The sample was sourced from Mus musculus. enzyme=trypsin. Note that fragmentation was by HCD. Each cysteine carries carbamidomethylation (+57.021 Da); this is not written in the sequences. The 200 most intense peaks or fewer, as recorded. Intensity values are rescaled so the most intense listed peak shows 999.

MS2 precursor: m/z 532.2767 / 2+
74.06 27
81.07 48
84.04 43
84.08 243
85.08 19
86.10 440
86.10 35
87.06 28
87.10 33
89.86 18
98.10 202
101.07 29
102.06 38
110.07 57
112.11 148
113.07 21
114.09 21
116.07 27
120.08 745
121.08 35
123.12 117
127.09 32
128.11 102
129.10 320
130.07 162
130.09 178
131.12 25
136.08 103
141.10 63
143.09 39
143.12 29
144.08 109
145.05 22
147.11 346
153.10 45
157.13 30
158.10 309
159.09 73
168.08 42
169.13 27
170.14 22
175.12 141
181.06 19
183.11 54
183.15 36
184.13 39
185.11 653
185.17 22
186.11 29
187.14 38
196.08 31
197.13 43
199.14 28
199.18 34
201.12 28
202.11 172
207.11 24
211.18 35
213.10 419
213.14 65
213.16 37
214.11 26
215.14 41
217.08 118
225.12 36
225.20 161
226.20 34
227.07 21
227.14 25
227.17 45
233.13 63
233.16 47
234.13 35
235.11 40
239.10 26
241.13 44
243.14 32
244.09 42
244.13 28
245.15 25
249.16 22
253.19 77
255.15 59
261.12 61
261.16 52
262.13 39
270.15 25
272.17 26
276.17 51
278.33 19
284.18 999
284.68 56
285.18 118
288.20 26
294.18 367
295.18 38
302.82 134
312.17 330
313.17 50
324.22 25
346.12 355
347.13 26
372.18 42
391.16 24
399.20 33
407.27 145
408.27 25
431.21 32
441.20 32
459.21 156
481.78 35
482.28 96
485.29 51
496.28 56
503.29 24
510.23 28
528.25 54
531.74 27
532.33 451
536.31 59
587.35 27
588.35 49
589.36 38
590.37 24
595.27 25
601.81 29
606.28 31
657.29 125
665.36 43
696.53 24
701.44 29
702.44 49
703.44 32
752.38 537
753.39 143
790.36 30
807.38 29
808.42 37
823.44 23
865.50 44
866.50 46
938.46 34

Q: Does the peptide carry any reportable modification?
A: Yes. Modification entry: an acetaldehyde adduct on the N-terminus.

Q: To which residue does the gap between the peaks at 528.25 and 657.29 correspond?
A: The spacing of 129.04 matches glutamate (E), whose residue mass is 129.04.

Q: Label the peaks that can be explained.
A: [(147.11, "y1 +K"), (294.18, "y2 +F"), (407.27, "y3 +L"), (536.31, "y4 +E"), (665.36, "y5 +E"), (752.38, "y6 +S"), (938.46, "y7 +W"), (312.17, "b2 +[+26.0157]-VW"), (399.20, "b3 +S"), (528.25, "b4 +E"), (657.29, "b5 +E"), (129.10, "y1-18"), (130.09, "y1-17"), (276.17, "y2-18"), (98.10, "a1"), (284.18, "a2"), (215.14, "internal-EL-28"), (217.08, "internal-SE"), (225.12, "internal-EL-18"), (233.16, "internal-LF-28"), (243.14, "internal-EL"), (261.16, "internal-LF"), (346.12, "internal-SEE"), (459.21, "internal-SEEL"), (84.04, "Imm-E-18"), (84.08, "Imm-K-17"), (86.10, "Imm-L/I"), (102.06, "Imm-E"), (120.08, "Imm-F"), (159.09, "Imm-W"), (85.08, "Imm-K-17 13C"), (87.10, "Imm-L/I 13C"), (121.08, "Imm-F 13C"), (285.18, "a2 13C"), (295.18, "y2 13C"), (313.17, "b2 13C"), (347.13, "internal-SEE 13C"), (408.27, "y3 13C"), (753.39, "y6 13C")]

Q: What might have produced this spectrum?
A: [+26.0157]-VWSEELFK, highly likely, 90%